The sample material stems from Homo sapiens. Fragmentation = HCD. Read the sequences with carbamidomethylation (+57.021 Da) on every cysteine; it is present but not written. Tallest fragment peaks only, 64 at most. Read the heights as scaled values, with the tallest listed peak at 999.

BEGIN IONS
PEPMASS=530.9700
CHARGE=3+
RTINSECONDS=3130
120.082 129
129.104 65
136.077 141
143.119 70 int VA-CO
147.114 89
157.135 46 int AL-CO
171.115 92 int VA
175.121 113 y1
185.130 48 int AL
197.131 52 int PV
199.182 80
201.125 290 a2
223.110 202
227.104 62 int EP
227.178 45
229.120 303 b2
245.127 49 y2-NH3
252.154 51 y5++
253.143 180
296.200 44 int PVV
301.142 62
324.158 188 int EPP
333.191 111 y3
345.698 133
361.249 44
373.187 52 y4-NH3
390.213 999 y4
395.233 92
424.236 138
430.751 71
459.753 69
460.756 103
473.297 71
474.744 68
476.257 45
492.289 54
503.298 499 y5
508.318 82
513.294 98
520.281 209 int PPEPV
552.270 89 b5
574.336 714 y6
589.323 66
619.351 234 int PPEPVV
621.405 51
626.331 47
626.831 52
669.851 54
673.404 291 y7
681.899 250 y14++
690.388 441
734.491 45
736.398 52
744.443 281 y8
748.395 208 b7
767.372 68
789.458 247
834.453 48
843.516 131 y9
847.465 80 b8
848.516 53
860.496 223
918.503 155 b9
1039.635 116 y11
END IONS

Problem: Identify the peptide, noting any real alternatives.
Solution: VEPPEPVVAVALGASR
Confidence: very strong, 99%

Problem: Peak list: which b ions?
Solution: b2, b5, b7, b8 and b9.

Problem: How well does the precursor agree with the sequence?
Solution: That is an error of +6.6 ppm, since the calculated m/z is 530.9665.

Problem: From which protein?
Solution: Mucosal addressin cell adhesion molecule 1 (MADCAM1, Q13477), residues 28 to 43.

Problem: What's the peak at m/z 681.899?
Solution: Peak m/z 681.899 -> y14++: the last 14 residues (PPEPVVAVALGASR), charge 2+.